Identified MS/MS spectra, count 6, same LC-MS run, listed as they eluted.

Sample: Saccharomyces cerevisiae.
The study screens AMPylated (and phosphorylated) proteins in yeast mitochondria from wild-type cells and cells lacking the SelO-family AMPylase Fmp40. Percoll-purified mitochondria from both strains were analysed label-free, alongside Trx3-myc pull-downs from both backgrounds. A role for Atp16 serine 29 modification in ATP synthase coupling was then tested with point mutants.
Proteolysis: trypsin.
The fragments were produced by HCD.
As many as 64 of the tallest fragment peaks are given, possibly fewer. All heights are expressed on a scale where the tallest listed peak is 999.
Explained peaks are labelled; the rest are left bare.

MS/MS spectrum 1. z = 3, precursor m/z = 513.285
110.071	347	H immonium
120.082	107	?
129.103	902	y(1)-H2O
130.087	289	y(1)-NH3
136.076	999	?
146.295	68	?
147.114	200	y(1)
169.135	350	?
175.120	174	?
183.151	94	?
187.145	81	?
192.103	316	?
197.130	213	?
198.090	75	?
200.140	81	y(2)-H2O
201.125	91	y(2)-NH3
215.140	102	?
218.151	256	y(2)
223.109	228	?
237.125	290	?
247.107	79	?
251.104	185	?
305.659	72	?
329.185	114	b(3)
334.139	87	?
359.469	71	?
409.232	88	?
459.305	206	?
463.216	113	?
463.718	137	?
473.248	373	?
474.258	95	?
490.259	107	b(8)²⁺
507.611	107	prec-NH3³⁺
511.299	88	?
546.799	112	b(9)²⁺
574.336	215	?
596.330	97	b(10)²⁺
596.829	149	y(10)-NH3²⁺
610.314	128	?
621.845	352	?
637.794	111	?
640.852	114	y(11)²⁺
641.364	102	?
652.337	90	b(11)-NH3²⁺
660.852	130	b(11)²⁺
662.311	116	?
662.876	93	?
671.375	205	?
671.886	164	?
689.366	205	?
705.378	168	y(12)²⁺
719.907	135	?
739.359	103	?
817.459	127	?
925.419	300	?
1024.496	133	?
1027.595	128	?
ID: KEAHDRIELVEAK
Confidence in the match: near certain, 99%

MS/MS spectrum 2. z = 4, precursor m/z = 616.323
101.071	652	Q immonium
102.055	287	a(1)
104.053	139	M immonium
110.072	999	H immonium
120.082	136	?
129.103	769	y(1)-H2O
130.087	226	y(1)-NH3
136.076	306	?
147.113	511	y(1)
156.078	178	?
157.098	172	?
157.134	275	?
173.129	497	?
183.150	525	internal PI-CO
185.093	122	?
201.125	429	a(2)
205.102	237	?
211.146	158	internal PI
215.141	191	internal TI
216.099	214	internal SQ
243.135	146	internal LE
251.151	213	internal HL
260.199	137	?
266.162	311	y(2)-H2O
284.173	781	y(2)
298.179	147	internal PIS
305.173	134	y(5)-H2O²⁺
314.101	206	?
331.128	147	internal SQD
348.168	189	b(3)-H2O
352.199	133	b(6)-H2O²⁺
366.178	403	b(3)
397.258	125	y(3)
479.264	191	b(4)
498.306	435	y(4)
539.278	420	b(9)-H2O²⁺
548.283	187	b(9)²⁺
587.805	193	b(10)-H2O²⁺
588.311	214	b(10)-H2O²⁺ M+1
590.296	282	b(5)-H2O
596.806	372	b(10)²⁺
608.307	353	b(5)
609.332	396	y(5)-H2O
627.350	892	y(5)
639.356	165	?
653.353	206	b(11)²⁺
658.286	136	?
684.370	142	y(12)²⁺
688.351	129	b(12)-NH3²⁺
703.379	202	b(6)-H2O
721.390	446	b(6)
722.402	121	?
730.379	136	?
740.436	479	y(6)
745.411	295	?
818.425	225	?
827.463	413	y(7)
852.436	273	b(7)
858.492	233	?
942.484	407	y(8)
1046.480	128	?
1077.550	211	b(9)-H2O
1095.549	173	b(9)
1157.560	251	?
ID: EVHLELMKDPISQDSLETIHK
Confidence in the match: near certain, 99%

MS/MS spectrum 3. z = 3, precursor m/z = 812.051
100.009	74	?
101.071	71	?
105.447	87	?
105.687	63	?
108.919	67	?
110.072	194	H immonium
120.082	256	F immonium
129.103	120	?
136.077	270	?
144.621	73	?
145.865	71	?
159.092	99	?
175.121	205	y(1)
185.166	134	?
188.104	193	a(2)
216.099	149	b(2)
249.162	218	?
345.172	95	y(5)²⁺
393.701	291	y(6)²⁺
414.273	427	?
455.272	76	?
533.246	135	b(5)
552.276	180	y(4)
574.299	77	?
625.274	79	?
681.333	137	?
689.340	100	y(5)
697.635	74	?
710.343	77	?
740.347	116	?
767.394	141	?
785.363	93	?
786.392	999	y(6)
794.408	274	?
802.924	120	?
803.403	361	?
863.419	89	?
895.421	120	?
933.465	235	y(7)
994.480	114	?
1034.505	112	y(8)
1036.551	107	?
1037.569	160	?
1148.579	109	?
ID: NTM[+15.9949]GLIHNLEM[+15.9949]NTFPHFTER
Confidence in the match: very likely, 90%

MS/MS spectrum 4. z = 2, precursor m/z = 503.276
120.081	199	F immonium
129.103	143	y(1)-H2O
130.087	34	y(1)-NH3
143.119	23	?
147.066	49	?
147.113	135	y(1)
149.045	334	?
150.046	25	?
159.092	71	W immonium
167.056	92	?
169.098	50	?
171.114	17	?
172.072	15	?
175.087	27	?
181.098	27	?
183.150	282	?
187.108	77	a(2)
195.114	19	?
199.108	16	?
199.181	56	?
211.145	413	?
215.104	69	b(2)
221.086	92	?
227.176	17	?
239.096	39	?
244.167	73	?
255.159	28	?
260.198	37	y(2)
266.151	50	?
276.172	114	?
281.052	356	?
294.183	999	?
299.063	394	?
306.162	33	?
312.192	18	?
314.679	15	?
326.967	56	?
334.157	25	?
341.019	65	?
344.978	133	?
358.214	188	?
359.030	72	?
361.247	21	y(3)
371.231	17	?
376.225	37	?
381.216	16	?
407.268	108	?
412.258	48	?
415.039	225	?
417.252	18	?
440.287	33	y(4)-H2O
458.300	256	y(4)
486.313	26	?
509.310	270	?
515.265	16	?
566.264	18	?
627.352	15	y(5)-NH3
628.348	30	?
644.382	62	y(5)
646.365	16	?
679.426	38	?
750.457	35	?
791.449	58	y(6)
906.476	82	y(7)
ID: VDFWPTLK
Confidence in the match: near certain, 99%

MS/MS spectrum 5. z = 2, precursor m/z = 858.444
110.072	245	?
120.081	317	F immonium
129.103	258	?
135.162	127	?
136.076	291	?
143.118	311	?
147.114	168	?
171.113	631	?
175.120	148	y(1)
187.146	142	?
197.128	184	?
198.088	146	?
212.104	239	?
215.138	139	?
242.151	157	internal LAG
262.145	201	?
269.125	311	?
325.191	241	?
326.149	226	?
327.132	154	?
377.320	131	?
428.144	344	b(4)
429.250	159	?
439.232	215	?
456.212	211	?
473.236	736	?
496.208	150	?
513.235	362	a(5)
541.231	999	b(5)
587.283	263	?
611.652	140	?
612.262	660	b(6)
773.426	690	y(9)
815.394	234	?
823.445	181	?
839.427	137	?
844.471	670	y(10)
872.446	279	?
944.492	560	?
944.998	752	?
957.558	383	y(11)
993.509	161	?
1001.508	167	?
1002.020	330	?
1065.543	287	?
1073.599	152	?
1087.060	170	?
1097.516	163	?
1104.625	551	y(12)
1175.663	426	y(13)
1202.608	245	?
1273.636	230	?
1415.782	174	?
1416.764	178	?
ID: [-17.0265]-QDSNIAFLAGGVAGAVSR
Confidence in the match: very likely, 90%

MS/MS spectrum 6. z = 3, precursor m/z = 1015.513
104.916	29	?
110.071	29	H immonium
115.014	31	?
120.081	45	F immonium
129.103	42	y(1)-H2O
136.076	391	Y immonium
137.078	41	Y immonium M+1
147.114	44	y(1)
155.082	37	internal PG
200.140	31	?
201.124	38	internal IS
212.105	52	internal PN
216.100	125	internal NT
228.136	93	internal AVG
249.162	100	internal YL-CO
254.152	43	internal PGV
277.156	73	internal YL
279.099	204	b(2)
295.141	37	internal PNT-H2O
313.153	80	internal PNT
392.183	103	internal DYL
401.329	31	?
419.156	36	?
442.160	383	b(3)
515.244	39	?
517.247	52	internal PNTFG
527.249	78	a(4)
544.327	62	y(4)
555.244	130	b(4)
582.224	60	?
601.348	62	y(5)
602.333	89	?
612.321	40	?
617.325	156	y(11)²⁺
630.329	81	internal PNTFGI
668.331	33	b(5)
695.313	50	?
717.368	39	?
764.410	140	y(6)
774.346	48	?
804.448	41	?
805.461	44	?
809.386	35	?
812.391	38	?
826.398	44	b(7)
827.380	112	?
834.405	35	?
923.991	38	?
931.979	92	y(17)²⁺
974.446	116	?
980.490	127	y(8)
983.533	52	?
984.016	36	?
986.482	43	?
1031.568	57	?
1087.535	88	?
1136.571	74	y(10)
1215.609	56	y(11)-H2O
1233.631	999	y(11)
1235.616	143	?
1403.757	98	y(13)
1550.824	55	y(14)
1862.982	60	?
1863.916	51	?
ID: YDYLISAVGAEPNTFGIPGVTDYGHFLK
Confidence in the match: near certain, 99%